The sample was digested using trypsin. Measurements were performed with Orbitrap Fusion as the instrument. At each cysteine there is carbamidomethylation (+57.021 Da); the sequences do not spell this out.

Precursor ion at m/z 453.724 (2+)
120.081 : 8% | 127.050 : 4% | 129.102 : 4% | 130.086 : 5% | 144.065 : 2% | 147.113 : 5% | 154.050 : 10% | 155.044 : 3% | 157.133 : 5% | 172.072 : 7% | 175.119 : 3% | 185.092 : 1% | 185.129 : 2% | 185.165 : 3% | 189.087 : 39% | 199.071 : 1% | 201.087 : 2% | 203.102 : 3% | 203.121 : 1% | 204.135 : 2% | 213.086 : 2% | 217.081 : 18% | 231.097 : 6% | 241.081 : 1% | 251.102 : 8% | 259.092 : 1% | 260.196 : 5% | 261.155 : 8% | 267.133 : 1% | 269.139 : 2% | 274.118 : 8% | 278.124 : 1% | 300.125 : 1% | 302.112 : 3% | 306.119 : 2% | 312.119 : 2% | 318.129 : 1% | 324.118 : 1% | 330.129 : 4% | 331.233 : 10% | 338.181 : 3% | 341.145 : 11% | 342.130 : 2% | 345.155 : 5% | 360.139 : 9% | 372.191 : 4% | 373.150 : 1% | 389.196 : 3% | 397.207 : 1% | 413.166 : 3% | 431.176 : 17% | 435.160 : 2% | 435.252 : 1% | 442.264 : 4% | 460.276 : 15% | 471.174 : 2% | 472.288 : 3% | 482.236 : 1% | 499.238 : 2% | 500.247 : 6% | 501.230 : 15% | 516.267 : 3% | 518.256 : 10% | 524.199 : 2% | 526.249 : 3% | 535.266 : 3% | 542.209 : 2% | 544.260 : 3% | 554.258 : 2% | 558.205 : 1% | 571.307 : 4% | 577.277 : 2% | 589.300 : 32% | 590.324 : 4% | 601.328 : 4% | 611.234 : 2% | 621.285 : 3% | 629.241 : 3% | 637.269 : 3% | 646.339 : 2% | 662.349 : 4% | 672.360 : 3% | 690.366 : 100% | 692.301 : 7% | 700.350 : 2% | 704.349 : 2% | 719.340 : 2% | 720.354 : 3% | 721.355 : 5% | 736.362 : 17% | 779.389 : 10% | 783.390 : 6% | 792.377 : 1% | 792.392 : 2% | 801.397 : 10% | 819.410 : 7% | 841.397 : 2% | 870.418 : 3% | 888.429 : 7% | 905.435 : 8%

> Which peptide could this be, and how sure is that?
SETEEALK (0.99)

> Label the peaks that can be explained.
y1-H2O+	129.102
y1-NH3+	130.086
y1+	147.113
a2+	189.087
b2-H2O+	199.071
b2+	217.081
y2+	260.196
int. EEA-H2O	312.119
b3+	318.129
int. EEA	330.129
y3+	331.233
int. ETE-H2O	342.130
int. ETE	360.139
int. TEEA	431.176
y4-H2O+	442.264
y4+	460.276
b5-H2O+	558.205
y5-H2O+	571.307
b6-H2O+	629.241
y6-H2O+	672.360
y6+	690.366
y7-H2O+	801.397
y7+	819.410

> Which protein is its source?
ATP synthase subunit alpha (atpA, A0A2I1I0R3), residues 495 to 502.

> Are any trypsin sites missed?
No, none.